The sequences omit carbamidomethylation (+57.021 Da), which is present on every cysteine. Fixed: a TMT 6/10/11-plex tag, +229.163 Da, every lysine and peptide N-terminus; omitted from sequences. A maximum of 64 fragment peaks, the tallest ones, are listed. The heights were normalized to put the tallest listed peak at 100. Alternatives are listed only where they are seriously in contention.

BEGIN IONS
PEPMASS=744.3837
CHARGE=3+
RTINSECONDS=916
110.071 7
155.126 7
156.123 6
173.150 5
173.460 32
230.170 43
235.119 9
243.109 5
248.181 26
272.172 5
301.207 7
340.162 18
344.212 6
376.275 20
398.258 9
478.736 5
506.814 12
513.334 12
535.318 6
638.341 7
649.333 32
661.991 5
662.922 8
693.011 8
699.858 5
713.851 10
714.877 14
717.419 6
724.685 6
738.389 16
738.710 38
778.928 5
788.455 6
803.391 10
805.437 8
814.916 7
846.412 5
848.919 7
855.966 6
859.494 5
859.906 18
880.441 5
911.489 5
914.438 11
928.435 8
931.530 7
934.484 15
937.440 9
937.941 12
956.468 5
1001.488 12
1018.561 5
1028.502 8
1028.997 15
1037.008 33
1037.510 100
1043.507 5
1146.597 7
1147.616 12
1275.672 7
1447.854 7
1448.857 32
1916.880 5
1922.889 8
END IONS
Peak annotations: {"110.07": "Imm-H", "230.17": "tag ion", "344.21": "b1", "376.28": "y1", "478.74": "y5^2", "513.33": "y2", "638.34": "b7^2", "713.85": "b8^2", "714.88": "y7^2", "738.71": "precursor-NH3^3", "803.39": "b5", "805.44": "y4", "814.92": "y9^2", "859.91": "b10^2", "880.44": "y10^2", "928.44": "b11^2", "956.47": "y5", "1275.67": "b7"}
Call: NQMAEKDEYEHK, carrying a sodium ion in place of a proton (+21.982 Da) at an undetermined site 0.90
Protein: Heat shock-related 70 kDa protein 2 (HSPA2, P54652); Protein's organism: Homo sapiens; Neutral mass: 2230.129 Da

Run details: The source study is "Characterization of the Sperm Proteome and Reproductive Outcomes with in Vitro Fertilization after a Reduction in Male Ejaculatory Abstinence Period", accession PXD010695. The sample was prepared from Homo sapiens. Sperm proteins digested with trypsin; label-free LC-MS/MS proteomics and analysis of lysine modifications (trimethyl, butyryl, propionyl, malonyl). Recorded for this sample: material: sperm from semen; clinical group: normal. Proteins were cut into peptides with trypsin. Mass spectrometer Orbitrap Fusion, fragmentation HCD.